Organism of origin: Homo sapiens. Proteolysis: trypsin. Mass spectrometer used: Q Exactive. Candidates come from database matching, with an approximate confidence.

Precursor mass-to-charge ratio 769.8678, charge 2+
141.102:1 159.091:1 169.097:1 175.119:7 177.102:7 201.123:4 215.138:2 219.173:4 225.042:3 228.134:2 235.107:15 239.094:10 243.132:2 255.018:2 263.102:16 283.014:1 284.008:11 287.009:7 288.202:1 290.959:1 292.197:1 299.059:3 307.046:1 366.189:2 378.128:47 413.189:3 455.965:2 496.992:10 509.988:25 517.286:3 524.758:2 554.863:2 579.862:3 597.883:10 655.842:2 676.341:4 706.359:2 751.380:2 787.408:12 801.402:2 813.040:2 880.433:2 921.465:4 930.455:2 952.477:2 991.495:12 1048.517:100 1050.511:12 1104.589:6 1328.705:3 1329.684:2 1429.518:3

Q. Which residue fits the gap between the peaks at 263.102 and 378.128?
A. The two peaks differ by 115.026; this matches aspartate (D), residue mass 115.027.

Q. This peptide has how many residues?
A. A total of 13 residues.

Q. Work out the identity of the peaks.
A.
- y1, 175.119
- y4, 517.286
- y6, 751.380
- y7, 880.433
- y9, 1048.517
- y9++, 524.758
- b2, 263.102
- b3, 378.128
- a2, 235.107
- internal-PA-CO, 141.102
- internal-PA, 169.097
- imm W, 159.091

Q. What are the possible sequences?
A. DFDIPAEFSGVWR 99%